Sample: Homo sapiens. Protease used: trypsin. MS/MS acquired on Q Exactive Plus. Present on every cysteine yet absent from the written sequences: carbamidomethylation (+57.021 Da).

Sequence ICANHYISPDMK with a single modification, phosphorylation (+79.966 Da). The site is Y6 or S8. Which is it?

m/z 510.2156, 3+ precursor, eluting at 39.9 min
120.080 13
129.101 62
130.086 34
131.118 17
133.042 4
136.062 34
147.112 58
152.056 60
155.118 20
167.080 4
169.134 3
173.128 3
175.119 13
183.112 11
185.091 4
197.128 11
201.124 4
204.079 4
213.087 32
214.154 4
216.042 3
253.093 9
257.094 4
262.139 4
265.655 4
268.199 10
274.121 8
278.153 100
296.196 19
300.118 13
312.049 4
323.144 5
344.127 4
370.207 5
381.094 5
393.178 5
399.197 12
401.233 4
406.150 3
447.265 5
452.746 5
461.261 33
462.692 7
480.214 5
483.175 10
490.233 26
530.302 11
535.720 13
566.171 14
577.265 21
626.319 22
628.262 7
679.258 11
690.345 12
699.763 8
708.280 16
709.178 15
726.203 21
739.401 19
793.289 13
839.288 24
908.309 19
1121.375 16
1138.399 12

Y6 fits y6 at 690.345 and b6 at 839.288; the alternative, S8, fails to. Y6 is the site: ICANHY[Phospho]ISPDMK.

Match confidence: 99%
Fragment matches: y2 (278.153) | y1-H2O (129.101) | y1 (147.112) | y1-NH3 (130.086) | y4 (490.233) | b6 (839.288) | y5 (577.265) | y11++ (708.280) | int(ANHY[Phospho]) (566.171) | y8++ (535.720) | int(SPD) (300.118) | y6 (690.345) | int(CANH) (483.175) | b2 (274.121) | y11-NH3++ (699.763) | y10++ (628.262) | int(ANH) (323.144) | y3 (393.178) | imm(C(cam)) (133.042) | int(PDM) (344.127) | imm(Y(ph)) (216.042)